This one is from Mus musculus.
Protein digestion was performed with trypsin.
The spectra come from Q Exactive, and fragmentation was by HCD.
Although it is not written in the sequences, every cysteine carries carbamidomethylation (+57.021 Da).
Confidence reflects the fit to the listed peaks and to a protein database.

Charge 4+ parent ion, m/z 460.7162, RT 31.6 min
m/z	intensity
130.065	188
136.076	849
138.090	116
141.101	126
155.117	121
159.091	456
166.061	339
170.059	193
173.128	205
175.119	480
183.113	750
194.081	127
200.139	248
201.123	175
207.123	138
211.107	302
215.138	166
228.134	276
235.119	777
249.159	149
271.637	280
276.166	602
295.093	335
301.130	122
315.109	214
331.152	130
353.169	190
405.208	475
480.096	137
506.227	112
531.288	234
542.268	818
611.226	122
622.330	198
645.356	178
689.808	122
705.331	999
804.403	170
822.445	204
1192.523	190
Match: LNPHWDGDTVYHETR
Estimated confidence: 99%
Next best: -
Mods: none
Precursor mass error: +1.1 ppm
Explained intensity: 72%
Taxon: Mus musculus
Observed mass: 1838.836 Da
Interpreted peaks:
705.331	y5
136.076	Imm-Y
542.268	y4
235.119	int PH
183.113	int TV-H2O
276.166	y2
175.119	y1
405.208	y3
159.091	Imm-W
211.107	b2-NH3
271.637	y4 2+
228.134	b2
200.139	a2
173.128	int TV-CO
1192.523	y10
353.169	y5 2+
201.123	int TV
804.403	y6
207.123	int PH-CO
301.130	int YH
689.808	y11 2+